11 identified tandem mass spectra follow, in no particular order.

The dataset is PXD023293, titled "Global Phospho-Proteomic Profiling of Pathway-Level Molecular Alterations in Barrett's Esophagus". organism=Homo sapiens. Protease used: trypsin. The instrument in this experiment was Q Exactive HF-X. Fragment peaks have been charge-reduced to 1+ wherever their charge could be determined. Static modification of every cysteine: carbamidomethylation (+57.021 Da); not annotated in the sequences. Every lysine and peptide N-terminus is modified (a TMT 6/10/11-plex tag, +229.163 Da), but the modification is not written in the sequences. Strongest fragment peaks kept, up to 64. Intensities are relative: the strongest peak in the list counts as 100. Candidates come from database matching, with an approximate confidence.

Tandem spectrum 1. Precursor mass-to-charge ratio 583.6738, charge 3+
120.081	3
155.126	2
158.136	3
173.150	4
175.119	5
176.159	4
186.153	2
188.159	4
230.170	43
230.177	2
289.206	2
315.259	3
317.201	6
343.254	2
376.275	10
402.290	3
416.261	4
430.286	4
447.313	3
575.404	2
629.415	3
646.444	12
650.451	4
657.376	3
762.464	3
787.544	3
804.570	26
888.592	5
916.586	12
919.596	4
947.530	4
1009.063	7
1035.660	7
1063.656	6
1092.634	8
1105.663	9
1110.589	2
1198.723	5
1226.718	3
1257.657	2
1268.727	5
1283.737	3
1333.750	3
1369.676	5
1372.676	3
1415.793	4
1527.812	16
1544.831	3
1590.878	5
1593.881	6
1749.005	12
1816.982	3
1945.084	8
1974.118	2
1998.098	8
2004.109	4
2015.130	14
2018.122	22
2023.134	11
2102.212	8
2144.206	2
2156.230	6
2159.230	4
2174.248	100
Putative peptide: IQADGFKDQLR (prob. 90%)
Mass error: +0.5 ppm
Bonds covered: 4 of 10
From protein: Isoform 3 of Dystonin (DST, Q03001-3)
Organism: Homo sapiens
Peaks accounted for:
* 175.12 = y1
* 416.26 = y3
* 1092.63 = y7
* 343.25 = b1
* 657.38 = b4
* 1333.75 = b8
* 315.26 = a1
* 1749.01 = precursor
* 120.08 = Imm-F
* 230.17 = whole tag

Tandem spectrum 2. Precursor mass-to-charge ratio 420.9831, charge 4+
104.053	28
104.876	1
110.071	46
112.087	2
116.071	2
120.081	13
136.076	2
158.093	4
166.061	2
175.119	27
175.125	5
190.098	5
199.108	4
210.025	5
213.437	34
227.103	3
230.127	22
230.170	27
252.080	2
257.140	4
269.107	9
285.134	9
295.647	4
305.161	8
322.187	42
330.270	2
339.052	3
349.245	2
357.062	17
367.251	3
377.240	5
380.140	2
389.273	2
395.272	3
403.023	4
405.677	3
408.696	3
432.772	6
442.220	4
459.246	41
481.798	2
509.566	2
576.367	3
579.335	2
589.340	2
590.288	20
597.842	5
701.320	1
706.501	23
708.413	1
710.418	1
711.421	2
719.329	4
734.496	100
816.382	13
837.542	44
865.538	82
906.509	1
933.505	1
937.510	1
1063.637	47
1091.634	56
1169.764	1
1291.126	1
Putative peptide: FKMPEMHFR (prob. 99%)
Mass error: -0.8 ppm
Bonds covered: 8 of 8
From protein: Neuroblast differentiation-associated protein AHNAK (AHNAK, Q09666)
Organism: Homo sapiens
Peaks accounted for:
* 175.12 = y1
* 322.19 = y2
* 459.25 = y3
* 230.13 = y3++
* 590.29 = y4
* 295.65 = y4++
* 719.33 = y5
* 816.38 = y6
* 408.70 = y6++
* 377.24 = b1
* 734.50 = b2
* 865.54 = b3
* 481.80 = b4++
* 1091.63 = b5
* 158.09 = y1-NH3
* 305.16 = y2-NH3
* 442.22 = y3-NH3
* 701.32 = y5-H2O
* 349.25 = a1
* 706.50 = a2
* 837.54 = a3
* 1063.64 = a5
* 199.11 = internal PE-CO
* 227.10 = internal PE
* 257.14 = internal HF-CO
* 269.11 = internal MH
* 285.13 = internal HF
* 104.05 = Imm-M
* 110.07 = Imm-H
* 112.09 = Imm-R-NH3
* 120.08 = Imm-F
* 230.17 = whole tag

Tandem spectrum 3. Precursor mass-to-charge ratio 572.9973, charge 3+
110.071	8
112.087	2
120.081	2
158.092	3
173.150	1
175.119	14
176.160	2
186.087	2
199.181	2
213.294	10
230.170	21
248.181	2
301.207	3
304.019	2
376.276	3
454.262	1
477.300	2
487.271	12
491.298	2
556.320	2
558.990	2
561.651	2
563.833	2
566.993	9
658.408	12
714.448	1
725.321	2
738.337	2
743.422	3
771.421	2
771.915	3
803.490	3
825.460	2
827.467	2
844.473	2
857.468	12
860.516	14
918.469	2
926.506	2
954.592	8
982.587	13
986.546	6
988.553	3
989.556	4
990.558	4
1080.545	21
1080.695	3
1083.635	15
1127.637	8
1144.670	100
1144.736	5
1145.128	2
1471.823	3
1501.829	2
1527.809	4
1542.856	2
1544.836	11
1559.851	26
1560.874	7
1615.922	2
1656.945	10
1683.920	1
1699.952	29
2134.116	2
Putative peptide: NLREDGEKAAR (prob. 90%)
Mass error: +1.0 ppm
Bonds covered: 4 of 10
Peaks accounted for:
* 175.12 = y1
* 803.49 = y5
* 860.52 = y6
* 857.47 = b5
* 1471.82 = b9
* 1542.86 = b10
* 158.09 = y1-NH3
* 566.99 = precursor-H2O+++
* 112.09 = Imm-R-NH3
* 230.17 = whole tag

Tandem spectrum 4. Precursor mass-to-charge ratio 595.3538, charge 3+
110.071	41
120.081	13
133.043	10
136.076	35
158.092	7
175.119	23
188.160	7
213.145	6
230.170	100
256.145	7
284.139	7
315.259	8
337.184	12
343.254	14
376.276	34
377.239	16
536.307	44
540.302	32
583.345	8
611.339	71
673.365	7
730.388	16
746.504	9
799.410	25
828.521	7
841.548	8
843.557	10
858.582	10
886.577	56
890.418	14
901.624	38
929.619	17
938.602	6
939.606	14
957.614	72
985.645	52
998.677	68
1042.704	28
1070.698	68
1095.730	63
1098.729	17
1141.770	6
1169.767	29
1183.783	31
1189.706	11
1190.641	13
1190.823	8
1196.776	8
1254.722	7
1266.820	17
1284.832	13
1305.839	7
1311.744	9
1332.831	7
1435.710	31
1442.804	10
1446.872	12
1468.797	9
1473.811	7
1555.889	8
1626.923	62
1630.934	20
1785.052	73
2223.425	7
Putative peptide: LLKGDLAYNYR (prob. 99%)
Mass error: -0.1 ppm
Bonds covered: 7 of 10
From protein: Protein disulfide-isomerase TMX3 (TMX3, Q96JJ7)
Organism: Homo sapiens
Peaks accounted for:
* 175.12 = y1
* 799.41 = y6
* 343.25 = b1
* 985.65 = b5
* 1098.73 = b6
* 1169.77 = b7
* 1332.83 = b8
* 1446.87 = b9
* 158.09 = y1-NH3
* 315.26 = a1
* 1141.77 = a7
* 136.08 = Imm-Y
* 230.17 = whole tag

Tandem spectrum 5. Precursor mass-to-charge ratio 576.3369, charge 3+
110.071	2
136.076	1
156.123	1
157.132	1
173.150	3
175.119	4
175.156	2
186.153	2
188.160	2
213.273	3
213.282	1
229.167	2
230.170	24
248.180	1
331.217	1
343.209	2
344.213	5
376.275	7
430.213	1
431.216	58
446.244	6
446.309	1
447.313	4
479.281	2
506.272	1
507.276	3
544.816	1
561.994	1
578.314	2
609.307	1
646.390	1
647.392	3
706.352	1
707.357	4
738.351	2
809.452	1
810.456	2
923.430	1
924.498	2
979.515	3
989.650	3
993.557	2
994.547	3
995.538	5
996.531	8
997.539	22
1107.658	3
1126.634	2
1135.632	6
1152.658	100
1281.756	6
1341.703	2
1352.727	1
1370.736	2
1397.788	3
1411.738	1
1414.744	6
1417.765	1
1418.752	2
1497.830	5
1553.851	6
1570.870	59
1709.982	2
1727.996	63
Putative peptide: TDYEGQAKK (prob. 90%)
Mass error: +1.1 ppm
Bonds covered: 6 of 8
From protein: Acylglycerol kinase, mitochondrial (AGK, Q53H12)
Organism: Homo sapiens
Peaks accounted for:
* 376.28 = y1
* 989.65 = y5
* 1281.76 = y7
* 331.22 = b1
* 446.24 = b2
* 609.31 = b3
* 738.35 = b4
* 923.43 = b6
* 136.08 = Imm-Y
* 230.17 = whole tag

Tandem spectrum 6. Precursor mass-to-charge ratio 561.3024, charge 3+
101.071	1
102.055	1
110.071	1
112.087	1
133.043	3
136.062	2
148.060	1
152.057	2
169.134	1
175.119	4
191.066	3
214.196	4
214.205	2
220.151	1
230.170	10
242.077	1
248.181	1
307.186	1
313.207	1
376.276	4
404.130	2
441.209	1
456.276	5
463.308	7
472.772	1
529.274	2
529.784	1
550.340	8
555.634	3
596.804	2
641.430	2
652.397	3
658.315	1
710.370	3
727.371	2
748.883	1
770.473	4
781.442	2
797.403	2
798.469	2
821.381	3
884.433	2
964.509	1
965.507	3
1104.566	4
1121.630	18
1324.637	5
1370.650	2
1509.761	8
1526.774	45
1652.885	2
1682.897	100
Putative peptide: SRPVESSCSSK (prob. 90%)
Mass error: -1.0 ppm
Bonds covered: 6 of 10
From protein: Interleukin-1 receptor-associated kinase 3 (IRAK3, Q9Y616)
Organism: Homo sapiens
Peaks accounted for:
* 376.28 = y1
* 463.31 = y2
* 550.34 = y3
* 710.37 = y4
* 797.40 = y5
* 884.43 = y6
* 798.47 = b5
* 456.28 = b2-NH3
* 652.40 = b4-NH3
* 781.44 = b5-NH3
* 770.47 = a5
* 102.06 = Imm-E
* 112.09 = Imm-R-NH3
* 133.04 = Imm-C(cam)
* 230.17 = whole tag

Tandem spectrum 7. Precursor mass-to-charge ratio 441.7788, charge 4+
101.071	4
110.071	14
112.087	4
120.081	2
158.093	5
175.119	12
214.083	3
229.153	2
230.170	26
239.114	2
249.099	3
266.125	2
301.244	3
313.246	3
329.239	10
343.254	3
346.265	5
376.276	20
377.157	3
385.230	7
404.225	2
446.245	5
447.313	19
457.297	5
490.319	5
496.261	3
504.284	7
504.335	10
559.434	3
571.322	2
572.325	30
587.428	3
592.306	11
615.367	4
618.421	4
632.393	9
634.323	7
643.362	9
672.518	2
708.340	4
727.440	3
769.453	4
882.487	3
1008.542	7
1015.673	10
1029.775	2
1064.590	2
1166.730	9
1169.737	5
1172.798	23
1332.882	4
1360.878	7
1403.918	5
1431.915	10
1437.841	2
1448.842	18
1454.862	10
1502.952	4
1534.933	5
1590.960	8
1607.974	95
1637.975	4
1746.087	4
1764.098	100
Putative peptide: KIKDSTAASR (prob. 90%)
Mass error: -0.7 ppm
Bonds covered: 7 of 9
From protein: Phosphatidylinositol-binding clathrin assembly protein (PICALM, Q13492)
Organism: Homo sapiens
Peaks accounted for:
* 175.12 = y1
* 404.23 = y4
* 592.31 = y6
* 1064.59 = y8
* 587.43 = b1
* 1172.80 = b4
* 1360.88 = b6
* 1431.92 = b7
* 1502.95 = b8
* 158.09 = y1-NH3
* 559.43 = a1
* 672.52 = a2
* 1029.78 = a3
* 1332.88 = a6
* 1403.92 = a7
* 1764.10 = precursor
* 112.09 = Imm-R-NH3
* 230.17 = whole tag

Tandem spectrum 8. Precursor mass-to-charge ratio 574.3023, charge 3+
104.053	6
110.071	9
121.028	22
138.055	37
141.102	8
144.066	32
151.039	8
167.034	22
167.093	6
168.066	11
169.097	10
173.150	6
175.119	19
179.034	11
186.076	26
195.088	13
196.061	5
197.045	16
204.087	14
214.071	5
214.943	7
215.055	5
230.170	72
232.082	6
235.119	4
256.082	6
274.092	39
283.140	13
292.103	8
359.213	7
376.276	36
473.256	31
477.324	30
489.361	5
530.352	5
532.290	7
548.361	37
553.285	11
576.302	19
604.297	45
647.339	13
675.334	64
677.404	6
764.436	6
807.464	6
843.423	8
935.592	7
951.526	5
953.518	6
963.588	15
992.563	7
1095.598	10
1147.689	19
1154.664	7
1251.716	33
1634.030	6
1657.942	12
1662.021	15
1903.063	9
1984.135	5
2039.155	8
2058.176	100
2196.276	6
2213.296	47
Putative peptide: ENMAPANSEATK (prob. 99%)
Mass error: -1.0 ppm
Bonds covered: 10 of 11
From protein: Rab11 family-interacting protein 1 (RAB11FIP1, Q6WKZ4)
Organism: Homo sapiens
Peaks accounted for:
* 376.28 = y1
* 477.32 = y2
* 548.36 = y3
* 677.40 = y4
* 764.44 = y5
* 359.21 = b1
* 473.26 = b2
* 604.30 = b3
* 675.33 = b4
* 843.42 = b6
* 530.35 = y3-H2O
* 576.30 = a3
* 647.34 = a4
* 283.14 = internal PAN
* 104.05 = Imm-M
* 230.17 = whole tag

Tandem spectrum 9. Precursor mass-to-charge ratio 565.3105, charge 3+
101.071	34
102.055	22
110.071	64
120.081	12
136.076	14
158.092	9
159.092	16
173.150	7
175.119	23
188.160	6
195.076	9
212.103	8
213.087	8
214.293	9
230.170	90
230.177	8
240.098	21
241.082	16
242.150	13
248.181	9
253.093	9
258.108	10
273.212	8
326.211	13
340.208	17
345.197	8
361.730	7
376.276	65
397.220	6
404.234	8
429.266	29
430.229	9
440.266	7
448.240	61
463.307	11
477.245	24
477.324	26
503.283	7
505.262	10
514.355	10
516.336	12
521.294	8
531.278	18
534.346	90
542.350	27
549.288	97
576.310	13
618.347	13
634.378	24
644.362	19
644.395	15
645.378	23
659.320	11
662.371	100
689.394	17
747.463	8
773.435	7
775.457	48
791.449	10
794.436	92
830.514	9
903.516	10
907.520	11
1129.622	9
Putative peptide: QAM[Oxidation]LENASDIK (prob. 90%)
Mass error: -1.5 ppm
Bonds covered: 4 of 10
From protein: ATP-binding cassette sub-family F member 1 (ABCF1, Q8NE71)
Organism: Homo sapiens
Peaks accounted for:
* 376.28 = y1
* 503.28 = y7++
* 429.27 = b2
* 576.31 = b3
* 689.39 = b4
* 101.07 = Imm-Q
* 102.06 = Imm-E

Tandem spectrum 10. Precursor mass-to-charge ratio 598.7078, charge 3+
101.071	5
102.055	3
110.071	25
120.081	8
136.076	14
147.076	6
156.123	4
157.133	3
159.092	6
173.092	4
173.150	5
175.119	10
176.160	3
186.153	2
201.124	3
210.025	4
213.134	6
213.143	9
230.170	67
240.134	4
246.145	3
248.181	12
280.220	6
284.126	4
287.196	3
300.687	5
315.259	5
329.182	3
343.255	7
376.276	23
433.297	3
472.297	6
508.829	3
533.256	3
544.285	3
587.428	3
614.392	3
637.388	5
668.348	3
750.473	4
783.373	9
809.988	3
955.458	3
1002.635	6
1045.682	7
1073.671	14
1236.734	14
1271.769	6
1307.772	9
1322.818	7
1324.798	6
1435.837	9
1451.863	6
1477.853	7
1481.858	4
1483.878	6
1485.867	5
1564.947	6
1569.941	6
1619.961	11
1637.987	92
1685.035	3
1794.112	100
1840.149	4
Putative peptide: IESQKLNFK (prob. 90%)
Mass error: -0.2 ppm
Bonds covered: 6 of 8
From protein: Microtubule-associated protein 4 (MAP4, P27816)
Organism: Homo sapiens
Peaks accounted for:
* 376.28 = y1
* 637.39 = y3
* 750.47 = y4
* 1322.82 = y7
* 1451.86 = y8
* 343.26 = b1
* 472.30 = b2
* 1271.77 = b7
* 315.26 = a1
* 1794.11 = precursor
* 101.07 = Imm-Q
* 102.06 = Imm-E
* 120.08 = Imm-F
* 230.17 = whole tag

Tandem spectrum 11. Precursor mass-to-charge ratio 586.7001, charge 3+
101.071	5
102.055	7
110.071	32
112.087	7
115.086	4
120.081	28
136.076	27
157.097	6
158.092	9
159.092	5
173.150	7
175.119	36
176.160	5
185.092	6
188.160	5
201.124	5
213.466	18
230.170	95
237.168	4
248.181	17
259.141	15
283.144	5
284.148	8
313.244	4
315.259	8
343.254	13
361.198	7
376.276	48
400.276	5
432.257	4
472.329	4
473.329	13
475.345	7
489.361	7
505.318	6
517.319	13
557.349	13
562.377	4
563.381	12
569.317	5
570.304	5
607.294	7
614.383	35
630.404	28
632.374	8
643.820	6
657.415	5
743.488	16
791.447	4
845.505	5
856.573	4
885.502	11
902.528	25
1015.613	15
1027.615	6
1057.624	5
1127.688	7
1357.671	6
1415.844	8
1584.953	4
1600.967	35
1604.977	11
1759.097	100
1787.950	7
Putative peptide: LSSLIIGPSKER (prob. 99%)
Mass error: -1.8 ppm
Bonds covered: 7 of 11
From protein: La-related protein 4B (LARP4B, Q92615)
Organism: Homo sapiens
Peaks accounted for:
* 175.12 = y1
* 845.51 = y5
* 902.53 = y6
* 1015.61 = y7
* 1415.84 = y11
* 343.25 = b1
* 517.32 = b3
* 630.40 = b4
* 743.49 = b5
* 856.57 = b6
* 158.09 = y1-NH3
* 885.50 = y6-NH3
* 315.26 = a1
* 102.06 = Imm-E
* 112.09 = Imm-R-NH3
* 230.17 = whole tag